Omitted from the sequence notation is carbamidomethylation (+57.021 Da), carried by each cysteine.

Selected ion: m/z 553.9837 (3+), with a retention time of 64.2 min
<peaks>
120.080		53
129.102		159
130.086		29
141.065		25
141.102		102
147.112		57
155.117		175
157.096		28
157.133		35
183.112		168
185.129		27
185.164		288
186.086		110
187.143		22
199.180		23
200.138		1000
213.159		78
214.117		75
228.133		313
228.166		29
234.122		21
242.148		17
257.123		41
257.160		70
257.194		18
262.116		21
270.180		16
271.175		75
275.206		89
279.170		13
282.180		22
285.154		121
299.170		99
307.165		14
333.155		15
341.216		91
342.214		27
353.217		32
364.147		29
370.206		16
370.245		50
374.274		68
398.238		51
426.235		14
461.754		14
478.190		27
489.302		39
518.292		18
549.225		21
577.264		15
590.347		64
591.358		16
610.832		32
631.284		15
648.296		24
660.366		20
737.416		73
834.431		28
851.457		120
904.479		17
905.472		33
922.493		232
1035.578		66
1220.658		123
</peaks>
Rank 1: NIIVGGAIANFTDVKK - 0.99
Modified residues: none
Elemental formula: C75H126N20O22
Protein match: ATP-citrate lyase, beta subunit (aclB, A0A0K2G827)
Stretches of unproven order: N1-I2, G5-A7
Marked peaks:
* 147.112 = y1
* 275.206 = y2
* 374.274 = y3
* 489.302 = y4
* 590.347 = y5
* 737.416 = y6
* 851.457 = y7
* 426.235 = y7²⁺
* 922.493 = y8
* 461.754 = y8²⁺
* 1035.578 = y9
* 518.292 = y9²⁺
* 1220.658 = y12
* 610.832 = y12²⁺
* 660.366 = y13²⁺
* 228.133 = b2
* 341.216 = b3
* 129.102 = y1-H2O
* 130.086 = y1-NH3
* 257.194 = y2-H2O
* 834.431 = y7-NH3
* 904.479 = y8-H2O
* 905.472 = y8-NH3
* 200.138 = a2
* 157.096 = int VG
* 157.133 = int AI-CO
* 185.129 = int AI
* 185.164 = int IV-CO
* 186.086 = int AN
* 213.159 = int IV
* 214.117 = int VGG
* 234.122 = int NF-CO
* 242.148 = int GAI
* 262.116 = int NF
* 270.180 = int IVG
* 285.154 = int VGGA
* 299.170 = int IAN
* 333.155 = int ANF
* 364.147 = int FTD
* 370.206 = int AIAN
* 478.190 = int NFTD
* 120.080 = imm F

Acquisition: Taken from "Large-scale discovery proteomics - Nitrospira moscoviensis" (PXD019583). The sample was sourced from Nitrospira moscoviensis. Sample details: run type: fraction series; strain: M-1; genome: NZ_CP011801.1; material: cells; medium: NOB mineral salts medium with nitrite; setting: membrane bioreactor, steady state; extract: soluble protein fraction, high pH reversed-phase fractionated; fraction: high pH fraction 6. The proteins underwent trypsin digestion. Instrument of acquisition: Q Exactive.